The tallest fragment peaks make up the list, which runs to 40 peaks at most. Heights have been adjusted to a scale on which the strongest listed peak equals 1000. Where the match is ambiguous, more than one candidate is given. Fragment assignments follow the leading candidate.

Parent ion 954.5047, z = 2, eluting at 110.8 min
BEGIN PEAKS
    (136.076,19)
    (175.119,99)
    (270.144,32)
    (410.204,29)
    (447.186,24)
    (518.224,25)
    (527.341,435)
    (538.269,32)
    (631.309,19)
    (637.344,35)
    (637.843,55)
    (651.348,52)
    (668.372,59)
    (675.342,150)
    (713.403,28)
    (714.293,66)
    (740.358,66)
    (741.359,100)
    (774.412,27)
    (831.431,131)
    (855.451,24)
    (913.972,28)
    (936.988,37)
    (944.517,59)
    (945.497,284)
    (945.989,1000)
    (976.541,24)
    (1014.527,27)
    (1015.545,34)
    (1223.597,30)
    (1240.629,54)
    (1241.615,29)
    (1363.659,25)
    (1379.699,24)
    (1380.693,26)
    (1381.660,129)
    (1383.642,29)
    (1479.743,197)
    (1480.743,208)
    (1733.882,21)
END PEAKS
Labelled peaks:
175.12  y1
527.34  y4
713.40  y6
1014.53  y9
1240.63  y11
668.37  b7
1381.66  b14
1733.88  b17
1223.60  y11-NH3
410.20  b5-NH3
651.35  b7-NH3
1363.66  b14-H2O
945.50  precursor-H2O^2
945.99  precursor-NH3^2
Peptide candidates: {"QAGVAQLPEATEADPVRR": "90%"}
Calculated mass: 1906.9861 Da
Matched intensity: 60%
Bonds covered: 5 of 17
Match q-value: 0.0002
Precursor neutral mass: 1906.995 Da
Order taken from the database: Q1-L7, P8-E9, A10-E12, A13-D14, P15-R17

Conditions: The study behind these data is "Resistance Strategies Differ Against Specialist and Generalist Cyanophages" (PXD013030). Enzymatic digestion was performed using trypsin. Run on Q Exactive, fragmented with HCD.